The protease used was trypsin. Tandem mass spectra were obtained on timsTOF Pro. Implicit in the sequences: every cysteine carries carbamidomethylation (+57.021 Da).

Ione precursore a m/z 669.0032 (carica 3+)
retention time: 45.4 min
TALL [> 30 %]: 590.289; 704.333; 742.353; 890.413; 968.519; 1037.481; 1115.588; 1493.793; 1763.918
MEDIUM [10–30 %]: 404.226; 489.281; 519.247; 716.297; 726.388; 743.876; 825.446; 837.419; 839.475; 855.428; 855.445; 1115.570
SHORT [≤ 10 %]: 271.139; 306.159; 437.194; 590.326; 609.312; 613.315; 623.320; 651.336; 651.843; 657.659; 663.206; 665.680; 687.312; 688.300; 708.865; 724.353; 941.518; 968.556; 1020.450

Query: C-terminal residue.
Arginine (R).

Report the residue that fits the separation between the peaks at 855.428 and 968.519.
Between the peaks lies a gap of 113.091, matching leucine or isoleucine (L/I), for which the residue mass is 113.084.

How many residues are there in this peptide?
Number of residues: 16.

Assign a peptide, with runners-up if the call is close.
EPRPFDLLFWNADQTR
Probability correct: 99%

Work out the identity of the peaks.
404.226 -> y3 | 437.194 -> y7-17(2+) | 519.247 -> y4 | 590.289 -> y5 | 609.312 -> b5-18 | 623.320 -> y10-18(2+) | 651.336 -> b10(2+) | 651.843 -> b10(2+) M+1 | 687.312 -> y6-17 | 704.333 -> y6 | 742.353 -> b6 | 743.876 -> b12(2+) | 837.419 -> b7-18 | 855.428 -> b7 | 890.413 -> y7 | 968.519 -> b8 | 1020.450 -> y8-17 | 1037.481 -> y8 | 1115.588 -> b9

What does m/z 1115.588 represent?
m/z 1115.588 is b9: the first 9 residues (EPRPFDLLF), charge 1+.

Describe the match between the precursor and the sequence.
Theory gives m/z 669.0024; the error is then +1.2 ppm.